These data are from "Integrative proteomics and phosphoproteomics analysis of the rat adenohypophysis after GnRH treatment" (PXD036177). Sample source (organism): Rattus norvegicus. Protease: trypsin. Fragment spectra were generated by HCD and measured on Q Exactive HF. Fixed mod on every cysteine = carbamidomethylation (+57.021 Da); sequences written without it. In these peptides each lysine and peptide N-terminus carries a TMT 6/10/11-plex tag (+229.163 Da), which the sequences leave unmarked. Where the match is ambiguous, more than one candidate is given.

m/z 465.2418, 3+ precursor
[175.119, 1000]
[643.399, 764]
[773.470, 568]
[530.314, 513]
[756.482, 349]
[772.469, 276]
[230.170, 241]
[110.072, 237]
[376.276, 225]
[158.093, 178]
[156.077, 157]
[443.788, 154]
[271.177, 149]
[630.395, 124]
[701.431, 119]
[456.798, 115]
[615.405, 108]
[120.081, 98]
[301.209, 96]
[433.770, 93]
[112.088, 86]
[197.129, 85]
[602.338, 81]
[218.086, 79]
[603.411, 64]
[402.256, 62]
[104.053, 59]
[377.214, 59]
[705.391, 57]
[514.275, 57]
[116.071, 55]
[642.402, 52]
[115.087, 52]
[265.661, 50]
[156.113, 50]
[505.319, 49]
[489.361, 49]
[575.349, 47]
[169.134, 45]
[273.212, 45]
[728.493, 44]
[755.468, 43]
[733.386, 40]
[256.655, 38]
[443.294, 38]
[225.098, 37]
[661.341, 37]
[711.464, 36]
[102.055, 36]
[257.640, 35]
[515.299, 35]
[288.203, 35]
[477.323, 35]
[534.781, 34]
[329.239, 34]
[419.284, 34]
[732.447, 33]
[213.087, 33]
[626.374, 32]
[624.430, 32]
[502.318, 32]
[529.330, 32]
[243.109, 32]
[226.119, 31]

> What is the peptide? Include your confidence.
{"VGESMFHTTR": "high, 99%"}

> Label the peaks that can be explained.
102.06 (Imm-E), 104.05 (Imm-M), 110.07 (Imm-H), 112.09 (Imm-R-NH3), 120.08 (Imm-F), 158.09 (y1-NH3), 175.12 (y1), 230.17 (whole tag), 257.64 (y4++), 329.24 (b1), 377.21 (y3), 514.28 (y4), 515.30 (b3), 602.34 (b4), 661.34 (y5), 733.39 (b5)

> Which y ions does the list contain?
y1, y3, y4 and y5.

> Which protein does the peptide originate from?
NADH dehydrogenase [ubiquinone] 1 alpha subcomplex subunit 13 (Yjefn3, A0ABK0LD16), residues 106 to 115; it is shared, with other genes numbering 2.

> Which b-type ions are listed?
b1, b3, b4 and b5.